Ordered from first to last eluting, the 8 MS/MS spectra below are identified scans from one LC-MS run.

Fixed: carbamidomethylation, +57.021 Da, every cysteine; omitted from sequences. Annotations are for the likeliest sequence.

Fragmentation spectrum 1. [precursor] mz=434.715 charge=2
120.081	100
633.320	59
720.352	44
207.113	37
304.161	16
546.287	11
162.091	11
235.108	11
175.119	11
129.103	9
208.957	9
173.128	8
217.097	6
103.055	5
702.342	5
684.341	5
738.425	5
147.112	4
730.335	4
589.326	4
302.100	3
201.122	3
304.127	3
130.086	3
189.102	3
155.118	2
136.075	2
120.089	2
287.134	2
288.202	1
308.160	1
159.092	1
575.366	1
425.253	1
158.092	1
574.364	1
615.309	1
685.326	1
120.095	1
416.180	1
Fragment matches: {"120.081": "imm F", "158.092": "y1-NH3", "173.128": "SL-CO internal", "175.119": "y1", "201.122": "SL internal", "207.113": "a2", "217.097": "b2-H2O", "235.108": "b2", "287.134": "y2-NH3", "304.127": "b3-H2O", "304.161": "y2", "308.160": "y5-H2O^2", "416.180": "y3-NH3", "546.287": "y4", "615.309": "y5-H2O", "633.320": "y5", "702.342": "y6-H2O", "720.352": "y6"}
Best match: FSSLEER picked at isotope +1 - 99%

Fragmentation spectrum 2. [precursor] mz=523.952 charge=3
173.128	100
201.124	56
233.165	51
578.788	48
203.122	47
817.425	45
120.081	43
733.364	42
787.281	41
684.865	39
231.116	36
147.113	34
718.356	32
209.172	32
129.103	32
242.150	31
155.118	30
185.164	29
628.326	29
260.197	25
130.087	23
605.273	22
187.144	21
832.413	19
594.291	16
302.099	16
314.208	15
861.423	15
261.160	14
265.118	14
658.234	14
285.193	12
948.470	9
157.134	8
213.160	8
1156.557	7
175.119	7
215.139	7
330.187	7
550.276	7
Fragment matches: {"129.103": "y1-H2O", "130.087": "y1-NH3", "147.113": "y1", "173.128": "a2", "201.124": "b2", "260.197": "y2", "314.208": "b3", "550.276": "y10^2", "578.788": "y11^2", "628.326": "y12^2", "684.865": "y13^2", "1156.557": "y11"}
Best match: TVIVGPGNDRDNAIK picked at isotope +1 - 90%

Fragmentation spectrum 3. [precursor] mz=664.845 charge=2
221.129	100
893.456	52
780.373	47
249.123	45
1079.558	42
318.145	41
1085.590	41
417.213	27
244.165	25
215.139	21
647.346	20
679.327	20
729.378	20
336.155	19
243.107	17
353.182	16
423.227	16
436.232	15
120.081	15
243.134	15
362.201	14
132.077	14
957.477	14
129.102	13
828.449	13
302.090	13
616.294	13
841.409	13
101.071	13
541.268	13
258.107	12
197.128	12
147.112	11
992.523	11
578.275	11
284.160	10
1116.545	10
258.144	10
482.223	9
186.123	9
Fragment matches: {"120.081": "imm F", "129.102": "y1-H2O", "147.112": "y1", "197.128": "IT-H2O internal", "215.139": "IT internal", "221.129": "a2", "249.123": "b2", "318.145": "b3-H2O", "336.155": "b3", "362.201": "y3", "417.213": "b4-H2O", "578.275": "y5", "679.327": "y6", "780.373": "y7", "893.456": "y8", "992.523": "y9", "1079.558": "y10"}
Best match: TFSVITTTDNTK picked at isotope +1 - 99%

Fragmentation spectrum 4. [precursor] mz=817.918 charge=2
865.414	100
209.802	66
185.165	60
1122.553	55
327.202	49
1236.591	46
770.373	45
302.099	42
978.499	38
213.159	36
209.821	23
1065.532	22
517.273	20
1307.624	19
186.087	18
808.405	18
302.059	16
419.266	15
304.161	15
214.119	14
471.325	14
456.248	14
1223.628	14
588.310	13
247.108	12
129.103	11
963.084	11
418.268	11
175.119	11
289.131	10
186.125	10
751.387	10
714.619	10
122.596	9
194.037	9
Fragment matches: {"175.119": "y1", "185.165": "a2", "186.087": "NA internal", "213.159": "b2", "214.119": "GGV internal", "304.161": "y2", "327.202": "b3", "517.273": "y5", "588.310": "y6", "865.414": "y9", "978.499": "y10", "1065.532": "y11", "1122.553": "y12", "1236.591": "y13", "1307.624": "y14"}
Best match: VINANGSLGGYAGGVER picked at isotope +1 - 99%

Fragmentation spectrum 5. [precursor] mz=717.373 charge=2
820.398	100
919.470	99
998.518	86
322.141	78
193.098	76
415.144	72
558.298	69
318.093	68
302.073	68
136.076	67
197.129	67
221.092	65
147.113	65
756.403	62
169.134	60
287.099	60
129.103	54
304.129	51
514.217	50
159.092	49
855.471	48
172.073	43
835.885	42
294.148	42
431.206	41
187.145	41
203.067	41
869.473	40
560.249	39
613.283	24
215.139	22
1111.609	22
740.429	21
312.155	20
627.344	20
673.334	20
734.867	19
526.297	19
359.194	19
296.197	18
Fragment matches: {"129.103": "y1-H2O", "136.076": "imm Y", "147.113": "y1", "193.098": "a2", "221.092": "b2", "294.148": "a3", "304.129": "b3-H2O", "322.141": "b3", "627.344": "y5", "740.429": "y6", "869.473": "y7", "998.518": "y8", "1111.609": "y9"}
Best match: GYTIEELHELTK picked at isotope +1 - 99%

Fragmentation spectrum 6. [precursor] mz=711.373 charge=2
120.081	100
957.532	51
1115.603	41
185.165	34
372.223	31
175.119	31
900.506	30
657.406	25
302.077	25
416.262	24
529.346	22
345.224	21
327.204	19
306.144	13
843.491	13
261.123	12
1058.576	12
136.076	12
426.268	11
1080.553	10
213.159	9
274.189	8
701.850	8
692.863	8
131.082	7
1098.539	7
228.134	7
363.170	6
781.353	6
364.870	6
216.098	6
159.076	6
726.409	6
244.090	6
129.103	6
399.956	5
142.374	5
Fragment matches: {"120.081": "imm F", "131.082": "a2", "159.076": "b2", "175.119": "y1", "216.098": "GTG internal", "274.189": "y2", "306.144": "b3", "345.224": "y3", "363.170": "b4", "416.262": "y4", "529.346": "y5", "657.406": "y6", "843.491": "y7", "900.506": "y8", "957.532": "y9", "1058.576": "y10", "1115.603": "y11"}
Best match: TGFGTGGWQLAAVR picked at isotope +1 - 99%

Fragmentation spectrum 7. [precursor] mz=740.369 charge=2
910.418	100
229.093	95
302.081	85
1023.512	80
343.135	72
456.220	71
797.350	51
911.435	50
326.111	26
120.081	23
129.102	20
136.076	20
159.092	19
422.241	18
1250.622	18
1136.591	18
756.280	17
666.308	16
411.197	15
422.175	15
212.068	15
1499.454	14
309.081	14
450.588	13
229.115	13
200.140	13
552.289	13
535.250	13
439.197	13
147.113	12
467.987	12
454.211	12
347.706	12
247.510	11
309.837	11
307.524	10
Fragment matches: {"120.081": "imm F", "129.102": "y1-H2O", "147.113": "y1", "212.068": "b2-NH3", "229.093": "b2", "326.111": "b3-NH3", "343.135": "b3", "422.241": "y3", "439.197": "b4-NH3", "456.220": "b4", "666.308": "y5", "797.350": "y6", "910.418": "y7", "911.435": "b8-NH3", "1023.512": "y8", "1136.591": "y9", "1250.622": "y10"}
Best match: NNNLLIMDEFQK picked at isotope +1 - 99%

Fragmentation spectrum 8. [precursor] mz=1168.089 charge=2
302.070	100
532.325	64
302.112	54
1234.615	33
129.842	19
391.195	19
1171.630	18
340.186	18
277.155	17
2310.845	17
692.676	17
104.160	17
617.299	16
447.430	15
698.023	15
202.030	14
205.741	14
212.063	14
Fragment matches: {"277.155": "b2", "340.186": "PEI internal", "391.195": "b3", "532.325": "y4", "617.299": "b5", "1234.615": "y10"}
Best match: YLNPEIIQEPM[Oxidation]SEELPFIR picked at isotope +1 - 90%

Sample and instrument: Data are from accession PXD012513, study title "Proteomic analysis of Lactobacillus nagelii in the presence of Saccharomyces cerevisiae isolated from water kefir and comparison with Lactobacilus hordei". Digestion of the proteins employed trypsin. The fragmentation method was HCD, and the measurements were made on Q Exactive HF.